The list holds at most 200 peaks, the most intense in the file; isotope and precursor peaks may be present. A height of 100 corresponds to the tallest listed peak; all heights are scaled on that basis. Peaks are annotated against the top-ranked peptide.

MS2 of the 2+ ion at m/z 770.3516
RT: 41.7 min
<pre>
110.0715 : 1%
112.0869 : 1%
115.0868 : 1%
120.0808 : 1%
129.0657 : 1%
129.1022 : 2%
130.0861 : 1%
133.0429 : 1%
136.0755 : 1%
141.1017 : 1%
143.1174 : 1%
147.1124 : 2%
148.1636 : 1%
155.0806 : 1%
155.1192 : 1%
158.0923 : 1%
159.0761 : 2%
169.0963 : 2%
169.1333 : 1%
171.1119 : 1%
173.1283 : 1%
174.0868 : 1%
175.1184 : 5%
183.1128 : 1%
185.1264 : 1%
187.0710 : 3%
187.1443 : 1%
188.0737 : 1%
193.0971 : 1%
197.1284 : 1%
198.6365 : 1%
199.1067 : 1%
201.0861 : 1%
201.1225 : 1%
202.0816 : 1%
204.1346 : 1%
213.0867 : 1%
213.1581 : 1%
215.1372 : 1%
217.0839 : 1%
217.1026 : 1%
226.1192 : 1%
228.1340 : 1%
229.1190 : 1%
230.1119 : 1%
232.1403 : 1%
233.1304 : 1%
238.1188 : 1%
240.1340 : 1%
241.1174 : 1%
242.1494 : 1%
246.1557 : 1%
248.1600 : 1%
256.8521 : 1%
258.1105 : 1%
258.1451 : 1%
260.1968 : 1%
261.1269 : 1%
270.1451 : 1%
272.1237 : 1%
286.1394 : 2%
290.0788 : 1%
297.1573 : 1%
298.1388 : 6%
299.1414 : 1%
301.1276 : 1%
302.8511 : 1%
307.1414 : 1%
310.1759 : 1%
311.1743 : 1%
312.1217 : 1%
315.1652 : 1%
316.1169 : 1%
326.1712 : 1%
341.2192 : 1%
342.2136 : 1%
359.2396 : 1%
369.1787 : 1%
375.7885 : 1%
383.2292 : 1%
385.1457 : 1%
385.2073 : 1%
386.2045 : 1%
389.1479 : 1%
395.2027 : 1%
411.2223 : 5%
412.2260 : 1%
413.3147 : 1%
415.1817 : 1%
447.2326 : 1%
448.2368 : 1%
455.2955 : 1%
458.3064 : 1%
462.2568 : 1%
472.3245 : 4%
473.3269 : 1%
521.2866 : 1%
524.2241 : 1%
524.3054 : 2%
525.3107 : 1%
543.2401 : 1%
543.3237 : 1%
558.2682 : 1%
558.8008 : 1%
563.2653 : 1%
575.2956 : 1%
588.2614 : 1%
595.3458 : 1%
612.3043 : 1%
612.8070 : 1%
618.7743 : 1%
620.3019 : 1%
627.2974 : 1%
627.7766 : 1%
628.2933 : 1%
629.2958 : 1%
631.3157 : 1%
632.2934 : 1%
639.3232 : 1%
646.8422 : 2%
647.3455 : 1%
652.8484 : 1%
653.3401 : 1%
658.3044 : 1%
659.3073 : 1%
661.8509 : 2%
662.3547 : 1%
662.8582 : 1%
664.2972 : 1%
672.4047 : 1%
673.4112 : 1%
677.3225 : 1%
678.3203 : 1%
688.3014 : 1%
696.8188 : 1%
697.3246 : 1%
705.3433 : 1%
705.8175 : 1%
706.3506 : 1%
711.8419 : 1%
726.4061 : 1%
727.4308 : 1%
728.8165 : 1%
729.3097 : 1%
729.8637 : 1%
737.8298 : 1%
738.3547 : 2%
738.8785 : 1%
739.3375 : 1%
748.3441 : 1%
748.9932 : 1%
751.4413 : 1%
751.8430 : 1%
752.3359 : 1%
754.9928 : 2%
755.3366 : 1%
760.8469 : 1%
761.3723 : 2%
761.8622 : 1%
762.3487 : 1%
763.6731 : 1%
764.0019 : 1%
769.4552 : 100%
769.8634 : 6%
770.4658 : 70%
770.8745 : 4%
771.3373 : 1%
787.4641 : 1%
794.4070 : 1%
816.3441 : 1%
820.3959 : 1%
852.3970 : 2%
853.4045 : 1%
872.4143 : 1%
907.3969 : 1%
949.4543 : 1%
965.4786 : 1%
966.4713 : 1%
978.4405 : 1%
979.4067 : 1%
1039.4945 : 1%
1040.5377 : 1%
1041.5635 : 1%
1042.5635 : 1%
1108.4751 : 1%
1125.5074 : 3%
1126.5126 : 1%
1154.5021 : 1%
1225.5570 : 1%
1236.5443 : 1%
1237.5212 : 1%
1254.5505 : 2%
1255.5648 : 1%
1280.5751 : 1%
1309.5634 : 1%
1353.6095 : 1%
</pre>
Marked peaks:
147.11,y(1)
310.18,y(2)
447.23,y(3)
575.30,y(4)
738.35,y(5)
852.40,y(6)
965.48,y(7)
1125.51,y(8)
563.27,y(8)^2+
1254.55,y(9)
627.78,y(9)^2+
1353.61,y(10)
677.32,y(10)^2+
187.07,b(2)
286.14,b(3)
415.18,b(4)
688.30,b(6)
129.10,y(1)-18
130.09,y(1)-17
558.27,y(4)-17
1108.48,y(8)-17
1236.54,y(9)-18
1237.52,y(9)-17
618.77,y(9)-18^2+
159.08,a(2)
258.15,a(3)
389.15,VEC(+57.02) internal
110.07,H immonium
133.04,C(cam) immonium
136.08,Y immonium
188.07,b(2) iso1
448.24,y(3) iso1
853.40,y(6) iso1
1126.51,y(8) iso1
1255.56,y(9) iso1
Peptide: DAVEC(+57.02)LNYQHYK
Estimated probability: 0.99
Modifications: carbamidomethylation on C5
Molecular formula: C67H98N18O22S
Theoretical neutral mass: 1538.6824 Da
Source protein: Heterogeneous nuclear ribonucleoprotein K (Hnrnpk, P61979)
Residues: 128-139
Precursor neutral mass: 1538.689 Da

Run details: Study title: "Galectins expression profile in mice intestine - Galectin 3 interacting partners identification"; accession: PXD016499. Sample source (organism): Mus musculus. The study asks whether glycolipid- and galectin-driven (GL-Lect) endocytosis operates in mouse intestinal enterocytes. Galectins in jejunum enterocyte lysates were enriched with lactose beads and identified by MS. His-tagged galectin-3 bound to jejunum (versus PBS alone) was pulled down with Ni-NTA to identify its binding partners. Conditions of this sample: strain: C57BL/6; material: jejunum enterocytes. The proteins underwent trypsin digestion. Fragmented by HCD.